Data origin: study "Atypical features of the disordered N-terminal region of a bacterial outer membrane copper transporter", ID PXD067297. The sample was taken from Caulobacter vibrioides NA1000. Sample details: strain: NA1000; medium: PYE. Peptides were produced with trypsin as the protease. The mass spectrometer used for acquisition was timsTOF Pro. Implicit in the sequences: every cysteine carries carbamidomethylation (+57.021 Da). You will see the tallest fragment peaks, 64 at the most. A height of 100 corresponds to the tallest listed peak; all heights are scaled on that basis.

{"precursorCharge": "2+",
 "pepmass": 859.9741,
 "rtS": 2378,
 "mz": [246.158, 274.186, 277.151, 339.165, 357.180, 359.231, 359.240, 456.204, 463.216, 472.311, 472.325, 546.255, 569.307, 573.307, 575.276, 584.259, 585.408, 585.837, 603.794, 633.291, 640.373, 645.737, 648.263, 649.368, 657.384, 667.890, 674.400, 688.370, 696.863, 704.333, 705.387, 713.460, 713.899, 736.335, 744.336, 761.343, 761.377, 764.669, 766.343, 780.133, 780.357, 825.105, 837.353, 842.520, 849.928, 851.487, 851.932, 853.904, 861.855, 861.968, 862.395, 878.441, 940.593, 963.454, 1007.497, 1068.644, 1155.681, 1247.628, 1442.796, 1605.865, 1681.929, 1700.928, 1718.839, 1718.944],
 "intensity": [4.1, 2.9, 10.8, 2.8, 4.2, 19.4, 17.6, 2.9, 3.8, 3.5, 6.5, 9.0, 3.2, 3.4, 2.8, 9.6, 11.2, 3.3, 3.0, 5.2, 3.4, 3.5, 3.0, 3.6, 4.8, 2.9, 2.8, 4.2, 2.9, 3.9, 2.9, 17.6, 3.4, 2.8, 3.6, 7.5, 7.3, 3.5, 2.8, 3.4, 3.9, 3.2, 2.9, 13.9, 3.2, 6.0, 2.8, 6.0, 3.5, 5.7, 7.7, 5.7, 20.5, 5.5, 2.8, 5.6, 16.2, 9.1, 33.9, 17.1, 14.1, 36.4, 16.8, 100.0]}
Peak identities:
246.158 y(2)+ +AR
359.240 y(3)+ +I
472.325 y(4)+ +I
585.408 y(5)+ +L
713.460 y(6)+ +Q
940.593 y(8)+ +VQ
1068.644 y(9)+ +Q
1155.681 y(10)+ +S
657.384 y(12)++ +GT
1442.796 y(13)+ +E
1605.865 y(14)+ +Y
277.151 b(2)+ +IY
463.216 b(4)+ +EG
878.441 b(8)+
1247.628 b(11)+ +QQL
546.255 b(5)-H2O+
633.291 b(6)-H2O+
761.343 b(7)-H2O+
1718.944 p+
ID: IYEGTSQVQQLIIAR
Confidence: almost certain
Modifications: none
Elemental formula: C76H127N21O24
Mass error: -1.5 ppm
Intensity explained: 55%
Cleavages seen: 13 of 14
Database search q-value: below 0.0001
From protein: Acyl-CoA dehydrogenase, short-chain specific (CCNA_00436, A0A0H3C4N6)
Position in protein: 361-375
Protein's organism: Caulobacter vibrioides